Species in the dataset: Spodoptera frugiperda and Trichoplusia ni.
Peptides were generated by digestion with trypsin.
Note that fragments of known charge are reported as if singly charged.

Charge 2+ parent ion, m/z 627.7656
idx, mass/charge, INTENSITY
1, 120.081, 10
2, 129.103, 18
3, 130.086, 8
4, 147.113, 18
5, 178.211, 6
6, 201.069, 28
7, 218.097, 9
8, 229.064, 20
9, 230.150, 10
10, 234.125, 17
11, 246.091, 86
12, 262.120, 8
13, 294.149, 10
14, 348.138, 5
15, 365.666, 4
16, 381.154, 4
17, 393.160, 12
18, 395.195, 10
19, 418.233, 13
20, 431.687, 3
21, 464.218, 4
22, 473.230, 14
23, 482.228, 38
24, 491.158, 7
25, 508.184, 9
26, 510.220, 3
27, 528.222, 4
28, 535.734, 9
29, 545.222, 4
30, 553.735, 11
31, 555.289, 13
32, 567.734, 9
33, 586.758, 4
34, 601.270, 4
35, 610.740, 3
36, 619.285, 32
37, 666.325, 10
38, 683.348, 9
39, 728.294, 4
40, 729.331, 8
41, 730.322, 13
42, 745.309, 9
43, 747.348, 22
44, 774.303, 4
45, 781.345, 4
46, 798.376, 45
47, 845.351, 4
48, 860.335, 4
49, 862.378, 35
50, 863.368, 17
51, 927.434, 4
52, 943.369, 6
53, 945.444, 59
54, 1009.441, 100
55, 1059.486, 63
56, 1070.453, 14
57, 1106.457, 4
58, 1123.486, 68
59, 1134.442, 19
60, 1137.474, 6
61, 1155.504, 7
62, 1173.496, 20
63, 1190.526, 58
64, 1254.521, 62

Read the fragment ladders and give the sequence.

The precursor ion (m/z 627.7656, charge 2+) has a neutral mass of 1253.517 Da.

The y ions, taken from the C-terminus, build up from water plus a proton (19.018):
y1 147.113: +128.095 = K
y2 294.149: +147.036 = M(+15.99)
y3 395.195: +101.046 = T
y4 482.228: +87.033 = S
y5 619.285: +137.057 = H
y6 747.348: +128.063 = Q
y7 862.378: +115.030 = D
y8 1009.441: +147.063 = F
y9 1123.486: +114.045 = N
Mass difference, last y ion to MH+: 131.04 = M

Start at 1.007 (a proton) and follow the b series from the N-terminus:
b2 246.091: +245.084 = perhaps M + N (order unknown)
b3 393.160: +147.069 = F
b4 508.184: +115.024 = D
b(n) 860.335: +352.151 = an unassigned stretch
Remaining mass between the last b ion and MH+ - H2O: 376.18 = an unassigned stretch

The matched sequence, MNFDQHSTM[+15.9949]K, has a theoretical mass of 1253.517 Da.

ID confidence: 99%
What each peak is:
m/z 147.113: y1
m/z 294.149: y2
m/z 395.195: y3
m/z 482.228: y4
m/z 619.285: y5
m/z 747.348: y6
m/z 862.378: y7
m/z 431.687: y7^2
m/z 1009.441: y8
m/z 1123.486: y9
m/z 246.091: b2
m/z 393.160: b3
m/z 508.184: b4
m/z 860.335: b7
m/z 129.103: y1-18
m/z 130.086: y1-17
m/z 230.150: y2-64
m/z 418.233: y4-64
m/z 464.218: y4-18
m/z 555.289: y5-64
m/z 601.270: y5-18
m/z 683.348: y6-64
m/z 729.331: y6-18
m/z 730.322: y6-17
m/z 365.666: y6-17^2
m/z 798.376: y7-64
m/z 845.351: y7-17
m/z 945.444: y8-64
m/z 1059.486: y9-64
m/z 1106.457: y9-17
m/z 553.735: y9-17^2
m/z 229.064: b2-17
m/z 491.158: b4-17
m/z 943.369: b8-18
m/z 218.097: a2
m/z 1254.521: precursor
m/z 234.125: int. NF-28
m/z 262.120: int. NF
m/z 381.154: int. DQH
m/z 528.222: int. FDQH
m/z 120.081: imm F